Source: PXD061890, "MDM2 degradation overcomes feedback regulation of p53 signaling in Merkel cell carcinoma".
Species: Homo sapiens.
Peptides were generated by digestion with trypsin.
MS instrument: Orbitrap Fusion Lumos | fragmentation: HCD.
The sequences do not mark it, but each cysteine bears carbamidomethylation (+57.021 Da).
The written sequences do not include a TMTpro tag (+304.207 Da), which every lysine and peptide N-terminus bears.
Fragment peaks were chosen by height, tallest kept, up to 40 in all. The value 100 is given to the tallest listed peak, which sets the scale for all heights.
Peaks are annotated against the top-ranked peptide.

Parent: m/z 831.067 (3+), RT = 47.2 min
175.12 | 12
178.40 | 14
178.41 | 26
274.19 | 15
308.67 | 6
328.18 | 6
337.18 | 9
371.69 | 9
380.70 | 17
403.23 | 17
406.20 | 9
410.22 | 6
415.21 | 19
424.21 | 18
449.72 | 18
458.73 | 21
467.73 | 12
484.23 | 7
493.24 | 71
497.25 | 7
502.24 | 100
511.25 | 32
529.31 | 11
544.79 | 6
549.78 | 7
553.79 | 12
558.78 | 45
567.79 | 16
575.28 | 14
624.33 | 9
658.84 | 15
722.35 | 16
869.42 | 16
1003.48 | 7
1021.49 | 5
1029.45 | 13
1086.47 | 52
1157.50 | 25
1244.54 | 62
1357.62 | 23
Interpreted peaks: 502.24 [b8-H2O^2], 1244.54 [y11], 1086.47 [y9], 558.78 [b9-H2O^2], 511.25 [b8^2], 1157.50 [y10], 1357.62 [y12], 458.73 [b7-H2O^2], 415.21 [b6-H2O^2], 424.21 [b6^2], 403.23 [y3], 380.70 [b5^2], 722.35 [y6], 869.42 [y7], 567.79 [b9^2], 658.84 [b11-H2O^2], 274.19 [y2], 575.28 [y5], 1029.45 [y8], 175.12 [y1], 467.73 [b7^2], 529.31 [b2], 371.69 [b5-H2O^2], 624.33 [b10^2], 337.18 [b4^2], 1003.48 [b8-H2O], 308.67 [b3^2], 328.18 [b4-H2O^2], 1021.49 [b8]
Call: SHSGSSSSLLSAGCFFGDEVR
ID confidence: 0.99
Also possible: none in contention
PTMs: only the fixed ones
Chemical formula: C99[13C]7H164N28[15N]2O37S
Calculated monoisotopic mass: 2490.1770 Da
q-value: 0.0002
From protein: Tectonin beta-propeller repeat-containing protein 1 (TECPR1, Q7Z6L1)
Position in protein: 384-404